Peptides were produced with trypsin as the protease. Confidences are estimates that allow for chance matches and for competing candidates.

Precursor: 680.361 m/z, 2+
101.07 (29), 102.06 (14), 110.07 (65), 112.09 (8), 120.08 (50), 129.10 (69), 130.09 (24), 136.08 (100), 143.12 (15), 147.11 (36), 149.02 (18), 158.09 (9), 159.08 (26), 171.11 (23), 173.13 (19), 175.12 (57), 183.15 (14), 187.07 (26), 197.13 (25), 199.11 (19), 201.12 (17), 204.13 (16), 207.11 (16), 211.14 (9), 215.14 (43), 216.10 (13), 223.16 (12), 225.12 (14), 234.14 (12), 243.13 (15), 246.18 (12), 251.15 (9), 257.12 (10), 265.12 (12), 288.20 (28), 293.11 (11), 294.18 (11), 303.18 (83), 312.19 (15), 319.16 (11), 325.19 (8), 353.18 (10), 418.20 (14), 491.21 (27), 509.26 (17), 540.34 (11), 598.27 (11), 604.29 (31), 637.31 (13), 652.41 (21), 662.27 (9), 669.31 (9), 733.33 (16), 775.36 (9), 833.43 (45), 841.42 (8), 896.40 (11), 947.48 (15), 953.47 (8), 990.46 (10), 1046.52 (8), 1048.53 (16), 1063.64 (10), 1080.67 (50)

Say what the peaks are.
y1-H2O+ 129.10
y8+ 833.43
y1+ 147.11
imm. Q 101.07
y1-NH3+ 130.09
a2+ 171.11
b2+ 199.11
y5+ 509.26
y10+ 1048.53
b3+ 312.19
y9+ 947.48
y6+ 637.31
y2+ 234.14
b3-H2O+ 294.18
y6++ 319.16

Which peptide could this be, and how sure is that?
TPLTNPVQSSTSK
Match probability: 99%

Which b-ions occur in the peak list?
b2 and b3.

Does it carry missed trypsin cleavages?
No, none.

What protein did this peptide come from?
Alpha-1,3-mannosyl-glycoprotein 2-beta-N-acetylglucosaminyltransferase (A0A3Q0KDL6), residues 133 to 145.